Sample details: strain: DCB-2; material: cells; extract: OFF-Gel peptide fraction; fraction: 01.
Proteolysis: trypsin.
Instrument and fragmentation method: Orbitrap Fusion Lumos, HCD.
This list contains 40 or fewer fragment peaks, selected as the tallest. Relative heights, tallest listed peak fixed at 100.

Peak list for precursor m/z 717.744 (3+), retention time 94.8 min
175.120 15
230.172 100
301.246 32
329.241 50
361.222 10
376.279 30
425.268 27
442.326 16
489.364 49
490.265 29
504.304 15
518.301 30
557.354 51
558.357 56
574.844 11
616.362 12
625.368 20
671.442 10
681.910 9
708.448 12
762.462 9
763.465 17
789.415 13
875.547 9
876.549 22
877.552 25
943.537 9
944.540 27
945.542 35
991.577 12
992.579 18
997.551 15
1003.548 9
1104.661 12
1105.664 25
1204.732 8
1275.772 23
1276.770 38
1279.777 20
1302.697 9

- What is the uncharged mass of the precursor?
  From (m/z − 1.00728) × 3 we get 2150.210 Da.

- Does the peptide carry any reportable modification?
  Yes, the following: a TMT 6/10/11-plex tag on the N-terminus and a TMT 6/10/11-plex tag on K2.

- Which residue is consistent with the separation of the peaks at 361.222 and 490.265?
  Gap 129.043: glutamate (E), residue mass 129.043.

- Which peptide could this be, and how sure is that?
  [TMT6plex]-FK[TMT6plex]DGEITIAIDESVR
Match confidence: 99%

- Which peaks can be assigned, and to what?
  [(175.120, "y1"), (230.172, "whole tag"), (361.222, "y3"), (425.268, "b3^2"), (490.265, "y4"), (518.301, "b5^2"), (574.844, "b6^2"), (616.362, "b7-H2O^2"), (625.368, "b7^2"), (681.910, "b8^2"), (789.415, "y7"), (1003.548, "y9"), (1302.697, "y12")]
Probable co-eluting peptide: [TMT6plex]-VIDLGTDIK[TMT6plex] (2+, m/z 716.45): y1 376.279, b2 442.326, y2 489.364, b3 557.354, y5 762.462, y6 875.547, b7 943.537